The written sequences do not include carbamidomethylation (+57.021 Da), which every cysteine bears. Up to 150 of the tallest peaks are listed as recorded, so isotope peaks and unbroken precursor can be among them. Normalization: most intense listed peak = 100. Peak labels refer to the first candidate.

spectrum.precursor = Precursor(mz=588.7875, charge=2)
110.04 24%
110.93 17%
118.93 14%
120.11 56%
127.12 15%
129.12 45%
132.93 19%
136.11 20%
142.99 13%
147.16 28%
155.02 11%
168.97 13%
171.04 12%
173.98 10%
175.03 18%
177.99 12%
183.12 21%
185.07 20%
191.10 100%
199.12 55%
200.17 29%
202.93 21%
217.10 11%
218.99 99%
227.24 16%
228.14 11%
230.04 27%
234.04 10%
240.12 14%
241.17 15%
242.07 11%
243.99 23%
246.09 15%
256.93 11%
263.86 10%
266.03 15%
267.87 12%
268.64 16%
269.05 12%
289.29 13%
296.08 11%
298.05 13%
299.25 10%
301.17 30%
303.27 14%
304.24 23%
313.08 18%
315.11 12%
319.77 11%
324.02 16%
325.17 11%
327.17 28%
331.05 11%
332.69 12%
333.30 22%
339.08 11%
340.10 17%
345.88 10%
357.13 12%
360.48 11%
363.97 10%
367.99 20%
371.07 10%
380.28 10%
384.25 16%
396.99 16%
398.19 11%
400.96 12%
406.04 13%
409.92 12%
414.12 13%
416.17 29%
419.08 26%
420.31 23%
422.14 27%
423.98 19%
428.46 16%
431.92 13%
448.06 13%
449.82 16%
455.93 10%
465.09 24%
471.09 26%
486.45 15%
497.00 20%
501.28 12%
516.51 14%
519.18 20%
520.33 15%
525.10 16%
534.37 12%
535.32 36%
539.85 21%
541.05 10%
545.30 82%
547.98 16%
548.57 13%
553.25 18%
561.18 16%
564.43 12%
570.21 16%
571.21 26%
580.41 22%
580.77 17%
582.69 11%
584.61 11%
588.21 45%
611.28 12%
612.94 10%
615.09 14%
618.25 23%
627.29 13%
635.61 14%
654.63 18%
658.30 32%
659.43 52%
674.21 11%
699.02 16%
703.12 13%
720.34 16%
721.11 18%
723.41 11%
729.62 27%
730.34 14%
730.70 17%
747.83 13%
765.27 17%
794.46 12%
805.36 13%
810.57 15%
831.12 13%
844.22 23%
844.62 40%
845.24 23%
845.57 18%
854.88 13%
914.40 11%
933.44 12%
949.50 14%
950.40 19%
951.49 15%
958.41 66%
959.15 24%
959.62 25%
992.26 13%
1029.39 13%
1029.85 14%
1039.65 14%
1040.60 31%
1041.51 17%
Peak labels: 175.03 y1 +R; 304.24 y2 +E; 545.30 y4 +LQ; 658.30 y5 +I; 844.62 y7 +DA; 958.41 y8 +N; 1029.39 y9 +A; 218.99 b2 +M[+15.9949]A; 448.06 b4 +ND; 519.18 b5 +A; 315.11 b3-H2O; 120.11 a1; 191.10 a2
Best match: M[+15.9949]ANDAILQER
Est. probability: 0.99
Not ruled out: none found
Mods: oxidation on M1 | Elemental formula: C47H81N15O18S | Explained intensity: 20% | Bonds covered: 8 of 9 | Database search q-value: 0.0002 | Organism: Mus musculus | Observed mass: 1175.560 Da

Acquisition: Sample source (organism): Mus musculus. The protease here was trypsin. Expect fragment mass errors of up to 0.5 m/z.